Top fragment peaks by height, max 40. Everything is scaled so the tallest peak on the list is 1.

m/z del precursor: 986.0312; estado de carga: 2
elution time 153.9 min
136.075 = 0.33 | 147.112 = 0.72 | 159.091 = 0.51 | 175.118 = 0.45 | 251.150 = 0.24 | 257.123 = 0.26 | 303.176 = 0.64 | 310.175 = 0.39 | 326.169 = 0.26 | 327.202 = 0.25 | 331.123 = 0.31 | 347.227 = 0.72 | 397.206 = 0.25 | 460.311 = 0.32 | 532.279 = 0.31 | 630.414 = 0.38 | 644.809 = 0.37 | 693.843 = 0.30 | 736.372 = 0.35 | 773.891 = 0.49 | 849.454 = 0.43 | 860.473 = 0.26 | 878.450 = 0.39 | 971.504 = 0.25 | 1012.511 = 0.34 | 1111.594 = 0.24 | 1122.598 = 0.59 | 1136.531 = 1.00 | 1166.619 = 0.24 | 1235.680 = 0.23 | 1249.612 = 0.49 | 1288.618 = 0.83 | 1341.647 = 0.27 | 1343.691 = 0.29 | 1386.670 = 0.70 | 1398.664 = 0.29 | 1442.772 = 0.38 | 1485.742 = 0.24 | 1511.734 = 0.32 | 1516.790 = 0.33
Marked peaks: {"136.075": "imm(Y)", "147.112": "y1", "251.150": "internal HI", "257.123": "internal QQ", "310.175": "b3-NH3", "327.202": "b3", "347.227": "y3", "460.311": "y4", "630.414": "y6", "736.372": "b7", "849.454": "b8", "860.473": "y8", "878.450": "y16-NH3^2", "1012.511": "b9", "1111.594": "b10", "1122.598": "y10", "1235.680": "y11", "1341.647": "b12", "1398.664": "b13", "1511.734": "b14", "1516.790": "y14"}
Proposed peptides:
1. VVQQGSHIYVDDGLISLK 0.99
Modified residues: none
Calculated mass: 1970.0473 Da
Intensity explained: 48%
Bond coverage: 11 of 17
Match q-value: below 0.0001
From protein: Pyruvate kinase (pkmb, A0A8M2BA79)
Residues: 222-239
Taxon: Danio rerio
Residues the ladder does not order: V1-Q3, G5-H7, S16-L17
Apparently also in the isolation window: LASTLVHLGEYQAAVDGAR, 2+, precursor 986.02. Ions: y1 175.118, y3 303.176, y11 1136.531, y12 1249.612, y13 1386.670, y14 1485.742

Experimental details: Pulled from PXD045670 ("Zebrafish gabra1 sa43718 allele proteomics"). In terms of species, the sample is from Danio rerio. Experimental condition: material: whole brain homogenate. Digestion of the proteins employed trypsin. MS instrument: Q Exactive.